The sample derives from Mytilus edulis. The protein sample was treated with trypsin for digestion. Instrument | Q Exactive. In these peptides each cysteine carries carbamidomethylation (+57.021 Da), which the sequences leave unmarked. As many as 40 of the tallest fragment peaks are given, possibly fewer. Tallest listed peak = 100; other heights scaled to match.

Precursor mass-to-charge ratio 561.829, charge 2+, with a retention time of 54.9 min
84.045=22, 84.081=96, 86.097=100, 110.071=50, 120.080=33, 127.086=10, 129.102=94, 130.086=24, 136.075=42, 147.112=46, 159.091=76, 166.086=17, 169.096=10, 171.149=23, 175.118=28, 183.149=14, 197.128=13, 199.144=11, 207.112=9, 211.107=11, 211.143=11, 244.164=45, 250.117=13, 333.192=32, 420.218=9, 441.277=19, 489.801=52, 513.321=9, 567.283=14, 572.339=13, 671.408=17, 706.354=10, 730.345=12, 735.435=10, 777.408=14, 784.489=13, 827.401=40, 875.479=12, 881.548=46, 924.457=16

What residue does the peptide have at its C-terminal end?
Lysine, written K.

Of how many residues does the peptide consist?
Residues: 12.

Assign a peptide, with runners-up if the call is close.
{"SGPPLVTGVAPK": "99%"}

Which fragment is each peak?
{"imm K-NH3": 84.081, "imm L/I": 86.097, "y(1)-H2O": 129.102, "y(1)-NH3": 130.086, "y(1)": 147.112, "y(2)": 244.164, "y(9) 2+": 441.277, "y(10) 2+": 489.801, "y(6)": 572.339, "y(7)": 671.408, "y(8)": 784.489, "y(9)": 881.548}
Further peaks fit a co-eluting peptide: KYELEGHPYFSSAR, 3+, precursor 561.94. Ions: y(1) 175.118, y(4) 420.218, y(5) 567.283, y(6) 730.345, y(7) 827.401